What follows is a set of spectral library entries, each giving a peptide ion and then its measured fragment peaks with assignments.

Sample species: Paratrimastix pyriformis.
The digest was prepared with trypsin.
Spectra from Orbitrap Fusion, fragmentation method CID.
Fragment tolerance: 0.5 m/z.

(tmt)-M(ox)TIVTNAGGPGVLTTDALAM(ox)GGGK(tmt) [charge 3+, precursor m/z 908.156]
1135.25:999;
1091.80:902;
547.36:232 <y4>;
837.56:215;
765.39:202 <y6>;
672.43:162 <b12++ or b4-H2O>;
455.21:134;
1015.32:130 <b19++>;
694.27:130 <y5>;
757.08:118;
1090.61:101 <b9>;
896.30:100;
976.48:97 <b7>;
979.79:94 <b18++>;
878.45:93 <y7>;
1343.88:90;
542.26:90;
881.10:89;
887.48:84 <b6-H2O or b16++>;
977.55:82;
690.38:82 <b4 or y12++>;
695.27:81;
923.64:80;
728.74:72;
922.95:72;
342.20:70;
1266.75:68;
1016.20:67;
774.85:66;
728.11:63;
1456.84:61 <b13>;
876.01:60;
623.04:60;
766.38:59 <y6 M+1>;
1136.15:56;
1088.94:55;
1034.52:54;
1344.84:53;
794.98:52;
433.25:51 <y2>;
1165.61:50 <y10>;
890.15:49;
565.91:47;
1117.18:47;
673.53:44;
1174.07:44;
1137.27:43;
1145.84:43;
1093.81:43;
473.15:43;
879.51:42 <y7 M+1>;
1033.56:42 <b8>;
821.20:42;
949.70:42;
779.30:41;
888.23:41;
1192.24:40;
1089.59:40;
490.28:40 <y3>;
1174.84:38;
881.91:37;
817.38:36;
545.88:36;
1080.10:34;
376.28:34 <y1>;
1183.05:34;
456.16:33;
1064.60:32 <y9>;
548.32:32 <y4 M+1>;
970.94:31;
1166.29:31;
897.21:30;
729.75:30;
831.77:30;
830.98:29;
601.37:29;
869.57:28;
658.59:28;
886.72:28;
774.16:28;
1457.87:27 <b13 M+1>;
743.12:26;
988.23:26;
767.15:26;
860.34:26;
1085.84:25;
874.47:25;
1379.82:25 <y12>;
615.39:24;
822.09:24;
720.45:24;
436.48:24;
870.65:24;
649.67:24;
1267.70:23;
1006.41:23;
780.05:22;
591.48:22;
807.85:21;
1126.28:21
Certainty: firm, 99%

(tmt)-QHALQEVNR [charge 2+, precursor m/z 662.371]
630.34:999;
1169.74:675;
534.20:668;
653.16:619 <precursor-H2O++>;
1165.63:577;
789.48:542 <b5-H2O>;
584.25:461;
1166.72:422;
653.84:412;
1168.67:376;
1167.68:326;
790.44:325 <b5-H2O M+1>;
641.54:290;
644.62:277;
631.19:252;
966.48:240 <y8>;
538.66:238;
583.08:217;
585.18:205;
586.67:187;
614.52:183;
535.29:181;
395.43:181;
643.38:170;
576.23:150;
605.11:150;
1164.67:150;
936.40:141 <b6>;
1094.62:135;
611.23:122;
645.50:122;
603.42:114;
650.50:111;
679.11:105;
615.39:100;
613.90:96;
632.38:89;
1151.77:87;
248.19:87;
388.14:87 <y3>;
613.28:86;
647.02:84;
566.26:81 <b3>;
358.31:80 <b1>;
1007.53:80;
624.66:80;
639.44:77;
640.16:76;
993.44:75;
829.28:74;
1149.45:74;
600.65:74;
230.19:73;
830.00:73;
758.21:72;
547.10:71;
1147.46:71;
494.97:69;
468.34:68;
621.79:68;
448.23:68;
330.26:66 <a1>;
446.02:64;
649.46:63;
869.40:62;
464.21:61;
625.65:61;
376.36:59;
469.21:58;
517.36:56 <y4>;
604.21:56;
627.19:55;
548.37:54 <b3-H2O>;
377.61:54;
626.38:52;
647.83:52;
939.42:51;
629.23:51;
1076.56:50;
651.59:50;
574.60:48;
1093.43:48;
619.95:47;
593.44:45;
595.91:45;
575.39:45;
467.45:43;
773.66:42;
948.80:42;
654.96:42;
1133.95:42;
474.93:42;
556.88:42;
380.22:42;
948.08:42;
460.63:41;
503.56:41;
432.76:40;
718.30:40;
561.23:40
Certainty: firm, 98%

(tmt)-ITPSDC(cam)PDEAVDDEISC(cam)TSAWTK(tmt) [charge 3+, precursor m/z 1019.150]
1341.13:999;
1290.65:942;
1188.45:770 <b20-H2O++>;
663.31:682 <y3>;
477.28:663 <y2>;
376.28:484 <y1>;
944.16:389 <b15++>;
1169.63:367 <y8>;
821.41:341 <y5 or y12++>;
887.71:287 <b14++>;
444.24:278 <b2>;
1414.71:274 <b11>;
1007.53:265;
664.45:250 <y3 M+1>;
903.45:234 <b6>;
1152.74:226 <b19-H2O++ or y8-NH3>;
734.35:225 <y4>;
343.31:218 <b1>;
1170.66:207 <y8 M+1>;
983.06:201;
1118.24:200 <b18++>;
922.46:181 <y6>;
1315.71:180 <b10>;
1073.18:177;
1886.94:177 <b15>;
658.42:173 <b10++>;
1415.73:173 <b11 M+1>;
743.28:164 <b5>;
1244.65:160 <b9>;
988.05:160;
1887.95:155 <b15 M+1>;
645.32:148 <y3-H2O>;
1179.37:144;
822.53:143;
987.39:142 <b16++>;
1197.83:132;
1072.54:131;
708.27:127 <b11++>;
478.32:126 <y2 M+1>;
1082.58:125 <y7>;
923.62:117 <y6 M+1>;
904.48:117 <b6 M+1>;
1161.98:102 <b19++>;
735.31:87 <y4 M+1>;
1281.79:86;
1083.56:82 <y7 M+1>;
445.11:79 <b2 M+1>;
1332.48:79;
1143.50:77;
1774.85:76 <b14 M+1>;
974.61:71;
1773.82:71 <b14>;
1245.60:70 <b9 M+1>;
377.27:70 <y1 M+1>;
1144.45:70;
1153.62:70;
707.50:67;
1316.67:66 <b10 M+1>;
1197.02:63 <b20++>;
973.53:61;
998.70:57;
1282.75:57;
1151.58:57 <y8-H2O>;
978.60:56 <b16-H2O++>;
623.08:54;
716.33:54 <y4-H2O>;
871.17:53 <y13++>;
744.33:52 <b5 M+1>;
803.39:51 <y5-H2O>;
1059.20:50;
441.30:49;
977.12:48;
1142.64:48;
1529.74:47 <b12>;
1307.39:43;
872.21:42;
342.19:42;
1530.80:42 <b12 M+1>;
1416.73:42;
1148.54:42;
1058.36:41;
1165.43:41;
971.45:39;
934.71:39;
984.35:39;
1888.84:39;
646.26:38 <y3-H2O M+1>;
1975.02:36;
1330.54:36;
1283.69:36;
662.19:36;
1115.58:34 <b8>;
1431.60:34;
1266.53:33;
642.02:33 <y9++>;
1331.62:33;
459.20:32;
585.52:32 <y8++>;
1064.50:32 <y7-H2O>;
1641.82:32 <y12>
Certainty: firm, 99%

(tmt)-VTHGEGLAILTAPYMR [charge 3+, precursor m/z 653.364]
497.77:999 <b8++>;
554.37:802 <b9++>;
610.95:604 <b10++>;
738.29:425 <y6>;
851.56:351 <y7>;
462.28:318 <b7++>;
566.16:303 <y4>;
687.92:273;
637.26:259 <y5>;
448.26:164;
405.73:162 <b6++>;
964.51:143 <y8>;
540.26:114;
1035.84:101;
739.40:79 <y6 M+1>;
697.00:79;
567.21:67;
621.37:47;
596.89:45;
661.55:42 <b11++>;
377.26:37 <b5++>;
483.84:35;
638.41:35 <y5 M+1>;
994.61:32 <b8>;
833.43:27 <y7-H2O>;
965.80:26;
923.51:25 <b7>;
737.59:20;
946.57:19;
917.46:19;
488.70:18;
499.04:17;
639.34:16;
406.40:15;
496.81:14;
674.99:14;
641.35:13;
850.77:12;
541.07:12;
545.29:12;
553.26:12;
810.34:12;
1017.47:11;
586.43:11;
1107.69:11;
473.80:11;
689.35:11;
643.48:10;
675.92:10;
312.78:10
Certainty: firm, 99%